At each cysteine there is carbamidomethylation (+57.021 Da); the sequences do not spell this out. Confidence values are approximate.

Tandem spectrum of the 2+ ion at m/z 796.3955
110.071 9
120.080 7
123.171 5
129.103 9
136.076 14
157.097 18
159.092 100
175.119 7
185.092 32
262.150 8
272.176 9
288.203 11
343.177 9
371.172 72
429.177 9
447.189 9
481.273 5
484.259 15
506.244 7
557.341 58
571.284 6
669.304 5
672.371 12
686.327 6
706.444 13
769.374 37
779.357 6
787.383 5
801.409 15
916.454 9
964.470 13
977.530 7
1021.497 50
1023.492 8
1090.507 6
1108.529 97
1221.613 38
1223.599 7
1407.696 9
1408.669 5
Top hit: [Delta:H(2)C(2)]-SAWLSGYEDPVVSR (0.85)
Mods: an acetaldehyde adduct on the N-terminus | Calculated monoisotopic mass: 1590.7678 Da | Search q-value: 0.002 | Organism: Mus musculus | Measured neutral mass: 1590.776 Da
Annotation:
136.076 immonium Y
157.097 a2
159.092 immonium W
175.119 y1
185.092 b2
262.150 y2
343.177 a3
371.172 b3
484.259 b4
557.341 y5
571.284 b5
672.371 y6
787.383 p-H2O++
801.409 y7
964.470 y8
1021.497 y9
1090.507 y10-H2O
1108.529 y10
1221.613 y11
1407.696 y12

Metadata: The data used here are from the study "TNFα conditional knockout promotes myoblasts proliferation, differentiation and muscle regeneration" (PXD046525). Organism: Mus musculus. Sample conditions: material: primary myoblasts; genotype: floxed control (Tnf flox); time: 2 days differentiation; extract: nuclear protein fraction. Enzyme: trypsin. Instrument: Orbitrap Exploris 480 (fragmentation by HCD).